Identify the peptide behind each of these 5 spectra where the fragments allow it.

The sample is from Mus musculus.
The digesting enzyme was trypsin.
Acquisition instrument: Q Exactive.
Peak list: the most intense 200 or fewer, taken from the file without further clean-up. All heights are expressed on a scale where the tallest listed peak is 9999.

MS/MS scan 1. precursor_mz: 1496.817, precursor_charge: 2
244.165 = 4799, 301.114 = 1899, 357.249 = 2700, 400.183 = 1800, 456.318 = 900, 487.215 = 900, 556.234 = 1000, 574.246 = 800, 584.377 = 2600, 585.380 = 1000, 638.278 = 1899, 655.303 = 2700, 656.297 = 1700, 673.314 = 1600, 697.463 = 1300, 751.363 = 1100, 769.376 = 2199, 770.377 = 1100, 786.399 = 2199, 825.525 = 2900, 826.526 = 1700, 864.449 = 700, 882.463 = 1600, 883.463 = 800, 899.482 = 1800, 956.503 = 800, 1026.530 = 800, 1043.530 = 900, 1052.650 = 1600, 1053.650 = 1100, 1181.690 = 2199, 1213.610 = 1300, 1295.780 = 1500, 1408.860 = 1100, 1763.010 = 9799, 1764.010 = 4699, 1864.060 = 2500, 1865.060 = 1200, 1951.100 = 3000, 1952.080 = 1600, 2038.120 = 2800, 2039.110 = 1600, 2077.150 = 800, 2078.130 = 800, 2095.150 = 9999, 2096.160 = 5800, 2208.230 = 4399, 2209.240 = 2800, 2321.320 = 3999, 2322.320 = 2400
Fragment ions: 244.165 is y(2), 357.249 is y(3), 456.318 is y(4), 584.377 is y(5), 697.463 is y(6), 825.525 is y(8), 1052.650 is y(10), 1181.690 is y(11), 301.114 is b(3), 400.183 is b(4), 487.215 is b(5), 574.246 is b(6), 673.314 is b(7), 786.399 is b(8), 899.482 is b(9), 956.503 is b(10), 1043.530 is b(11), 556.234 is b(6)-H2O, 655.303 is b(7)-H2O, 769.376 is b(8)-NH3, 882.463 is b(9)-NH3, 1213.610 is b(13)-H2O, 585.380 is y(5) isotope, 770.377 is b(8)-NH3 isotope, 826.526 is y(8) isotope, 883.463 is b(9)-NH3 isotope, 1053.650 is y(10) isotope
Candidate: NEGVSSVLLGSSTPEQLIENLGAIQVLPK (near certain, 99%)

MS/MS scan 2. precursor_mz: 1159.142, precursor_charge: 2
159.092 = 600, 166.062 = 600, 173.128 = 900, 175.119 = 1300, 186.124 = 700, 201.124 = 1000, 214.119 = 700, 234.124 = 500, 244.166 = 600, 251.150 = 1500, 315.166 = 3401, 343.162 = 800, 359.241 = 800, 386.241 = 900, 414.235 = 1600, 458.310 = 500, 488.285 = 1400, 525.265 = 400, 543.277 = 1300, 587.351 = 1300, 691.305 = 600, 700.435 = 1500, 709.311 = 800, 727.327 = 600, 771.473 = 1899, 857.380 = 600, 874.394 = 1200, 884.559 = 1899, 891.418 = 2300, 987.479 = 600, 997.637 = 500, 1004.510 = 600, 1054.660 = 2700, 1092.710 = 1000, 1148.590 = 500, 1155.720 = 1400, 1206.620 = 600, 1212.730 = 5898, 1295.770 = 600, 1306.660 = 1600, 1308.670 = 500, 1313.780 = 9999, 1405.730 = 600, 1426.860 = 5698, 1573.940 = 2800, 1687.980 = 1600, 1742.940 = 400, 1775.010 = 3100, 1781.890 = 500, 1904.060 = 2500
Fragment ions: 175.119 is y(1), 359.241 is y(3), 488.285 is y(4), 587.351 is y(5), 700.435 is y(6), 771.473 is y(7), 884.559 is y(8), 997.637 is y(9), 1054.660 is y(10), 1155.720 is y(11), 1212.730 is y(12), 1313.780 is y(13), 1426.860 is y(14), 1573.940 is y(15), 1687.980 is y(16), 1775.010 is y(17), 1904.060 is y(18), 201.124 is b(2), 315.166 is b(3), 414.235 is b(4), 543.277 is b(5), 891.418 is b(8), 1004.510 is b(9), 1295.770 is y(13)-H2O, 525.265 is b(5)-H2O, 727.327 is b(7)-NH3, 874.394 is b(8)-NH3, 987.479 is b(9)-NH3, 173.128 is a(2), 386.241 is a(4), 186.124 is NV-CO internal, 214.119 is NV internal, 343.162 is NVE internal
Candidate: SLNVESNFITGTGILALVEALR (near certain, 99%)

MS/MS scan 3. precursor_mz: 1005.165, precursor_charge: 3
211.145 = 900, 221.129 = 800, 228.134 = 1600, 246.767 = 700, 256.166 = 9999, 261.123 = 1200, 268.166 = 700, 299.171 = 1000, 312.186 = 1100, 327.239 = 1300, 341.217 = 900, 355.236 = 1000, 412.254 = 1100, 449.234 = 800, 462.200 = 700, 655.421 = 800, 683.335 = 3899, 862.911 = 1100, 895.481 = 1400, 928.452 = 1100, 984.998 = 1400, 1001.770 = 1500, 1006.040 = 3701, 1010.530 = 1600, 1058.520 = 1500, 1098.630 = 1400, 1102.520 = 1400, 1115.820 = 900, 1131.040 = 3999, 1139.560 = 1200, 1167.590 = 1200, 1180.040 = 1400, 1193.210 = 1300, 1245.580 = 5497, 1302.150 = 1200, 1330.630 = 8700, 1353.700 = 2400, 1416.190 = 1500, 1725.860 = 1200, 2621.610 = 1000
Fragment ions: 449.234 is y(3), 683.335 is y(5), 895.481 is y(7), 1010.530 is y(8), 1139.560 is y(9), 1353.700 is y(11), 862.911 is y(15)(2+), 928.452 is y(16)(2+), 984.998 is y(17)(2+), 1058.520 is y(18)(2+), 256.166 is b(3), 355.236 is b(4), 412.254 is b(5), 327.239 is a(4), 228.134 is AVG internal, 341.217 is LAVG internal
Candidate: ALAVGLNDGSFLMANADTLEDLVSFHHR (very likely, 90%)

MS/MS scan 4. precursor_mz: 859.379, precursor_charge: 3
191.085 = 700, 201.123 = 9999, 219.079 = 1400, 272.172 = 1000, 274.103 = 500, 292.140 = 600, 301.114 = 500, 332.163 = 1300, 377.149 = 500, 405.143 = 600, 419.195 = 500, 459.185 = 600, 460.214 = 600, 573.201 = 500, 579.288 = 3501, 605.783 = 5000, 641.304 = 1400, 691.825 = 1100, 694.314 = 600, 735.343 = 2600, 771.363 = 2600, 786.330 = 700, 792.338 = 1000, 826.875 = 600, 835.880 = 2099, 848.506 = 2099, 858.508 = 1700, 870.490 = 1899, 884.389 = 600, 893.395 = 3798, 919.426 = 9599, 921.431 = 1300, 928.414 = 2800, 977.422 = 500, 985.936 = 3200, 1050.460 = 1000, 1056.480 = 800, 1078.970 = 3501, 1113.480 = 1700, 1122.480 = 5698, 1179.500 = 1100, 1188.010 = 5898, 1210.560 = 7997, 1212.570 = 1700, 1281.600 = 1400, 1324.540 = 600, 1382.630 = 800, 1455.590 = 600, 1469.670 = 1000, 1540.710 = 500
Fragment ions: no assignments
Candidate: no reliable match

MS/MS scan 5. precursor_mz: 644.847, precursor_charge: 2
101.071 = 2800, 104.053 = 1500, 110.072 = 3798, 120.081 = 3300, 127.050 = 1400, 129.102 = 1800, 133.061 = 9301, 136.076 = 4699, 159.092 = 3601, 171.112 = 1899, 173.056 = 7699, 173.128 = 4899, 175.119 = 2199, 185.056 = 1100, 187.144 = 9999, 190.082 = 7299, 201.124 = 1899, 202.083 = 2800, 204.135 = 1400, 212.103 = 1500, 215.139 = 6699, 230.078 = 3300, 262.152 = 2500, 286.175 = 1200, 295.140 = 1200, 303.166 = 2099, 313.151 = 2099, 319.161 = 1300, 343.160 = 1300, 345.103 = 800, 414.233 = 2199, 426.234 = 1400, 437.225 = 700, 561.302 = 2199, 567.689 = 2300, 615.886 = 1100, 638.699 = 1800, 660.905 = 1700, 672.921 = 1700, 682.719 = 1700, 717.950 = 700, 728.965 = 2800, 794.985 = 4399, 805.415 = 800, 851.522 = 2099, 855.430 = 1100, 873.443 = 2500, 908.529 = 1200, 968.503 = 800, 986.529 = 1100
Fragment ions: no assignments
Candidate: no confident match